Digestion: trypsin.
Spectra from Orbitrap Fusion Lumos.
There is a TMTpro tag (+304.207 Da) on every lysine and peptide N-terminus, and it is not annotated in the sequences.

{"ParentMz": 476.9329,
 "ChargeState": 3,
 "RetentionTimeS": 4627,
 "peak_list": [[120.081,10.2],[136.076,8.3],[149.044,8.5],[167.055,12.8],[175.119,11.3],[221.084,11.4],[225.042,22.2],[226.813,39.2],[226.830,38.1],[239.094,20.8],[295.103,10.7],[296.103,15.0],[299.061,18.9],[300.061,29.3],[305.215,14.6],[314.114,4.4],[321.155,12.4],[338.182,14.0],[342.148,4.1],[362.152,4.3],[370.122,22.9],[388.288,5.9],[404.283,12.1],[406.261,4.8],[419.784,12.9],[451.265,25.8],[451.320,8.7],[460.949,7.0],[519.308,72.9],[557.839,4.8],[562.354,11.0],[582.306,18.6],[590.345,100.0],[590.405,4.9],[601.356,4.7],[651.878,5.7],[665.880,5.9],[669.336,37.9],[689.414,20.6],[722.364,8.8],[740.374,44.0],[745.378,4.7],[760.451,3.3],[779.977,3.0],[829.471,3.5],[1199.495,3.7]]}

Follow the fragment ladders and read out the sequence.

The precursor, m/z 476.9329 with charge state 3+, has neutral mass 1427.777 Da.

Reading the y ions from the C-terminus, with water plus a proton (19.018) as the start:
y1 175.119: +156.101 = R
y2 338.182: +163.063 = Y
y3 451.265: +113.083 = L/I
y4 582.306: +131.041 = M
y5 669.336: +87.030 = S
y6 740.374: +71.038 = A
MH+ - last y ion: 688.41 = a gap, not read here

b ions: N-terminus first, starting mass one proton (1.007):
b1 404.283: +403.276 = V with the terminal +304.21
b2 519.308: +115.025 = D
b3 590.345: +71.037 = A
b4 689.414: +99.069 = V
b5 760.451: +71.037 = A

Sequence matched: VDAVASMIYR (theoretical mass 1427.777 Da). Note that the steps do not separate L from I.

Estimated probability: 0.99
Peak annotations: b3 at 590.35, b2 at 519.31, y6 at 740.37, y5 at 669.34, y3 at 451.27, b4 at 689.41, y4 at 582.31, tag ion at 305.22, y2 at 338.18, y2-NH3 at 321.16, b1 at 404.28, y1 at 175.12, a3 at 562.35, y6-H2O at 722.36, immonium Y at 136.08, b6-H2O at 829.47, b5 at 760.45